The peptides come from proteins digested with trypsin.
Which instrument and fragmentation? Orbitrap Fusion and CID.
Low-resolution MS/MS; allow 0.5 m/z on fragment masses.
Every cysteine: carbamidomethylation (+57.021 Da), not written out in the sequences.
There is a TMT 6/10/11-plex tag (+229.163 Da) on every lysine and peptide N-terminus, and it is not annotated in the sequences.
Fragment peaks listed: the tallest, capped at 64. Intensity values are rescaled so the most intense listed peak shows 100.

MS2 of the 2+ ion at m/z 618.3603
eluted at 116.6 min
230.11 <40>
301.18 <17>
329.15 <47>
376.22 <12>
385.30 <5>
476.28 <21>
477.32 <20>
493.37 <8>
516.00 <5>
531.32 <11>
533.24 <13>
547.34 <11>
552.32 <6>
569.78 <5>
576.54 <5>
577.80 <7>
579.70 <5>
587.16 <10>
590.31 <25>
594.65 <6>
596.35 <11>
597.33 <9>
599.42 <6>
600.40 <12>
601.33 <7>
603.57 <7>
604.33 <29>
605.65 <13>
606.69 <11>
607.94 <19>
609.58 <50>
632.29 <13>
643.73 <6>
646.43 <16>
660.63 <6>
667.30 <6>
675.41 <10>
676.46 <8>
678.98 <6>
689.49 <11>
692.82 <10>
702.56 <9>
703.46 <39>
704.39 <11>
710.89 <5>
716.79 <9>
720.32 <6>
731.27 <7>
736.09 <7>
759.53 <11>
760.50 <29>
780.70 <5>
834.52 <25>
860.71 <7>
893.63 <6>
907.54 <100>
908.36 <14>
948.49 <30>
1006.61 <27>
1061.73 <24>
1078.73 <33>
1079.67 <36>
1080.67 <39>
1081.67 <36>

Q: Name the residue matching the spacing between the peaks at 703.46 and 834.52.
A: The difference is 131.06, which corresponds to methionine (M), residue mass 131.04.

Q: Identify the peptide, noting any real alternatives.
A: VFQVMNLR
P(correct): 0.99

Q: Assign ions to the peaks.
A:
a1	301.18
b1	329.15
y3-17	385.30
b2	476.28
y4	533.24
b3	604.33
parent-18^2+	609.58
y5	632.29
a4	675.41
b4	703.46
b4 13C	704.39
y6	760.50
b5	834.52
y7	907.54
y7 13C	908.36
b6	948.49
b7	1061.73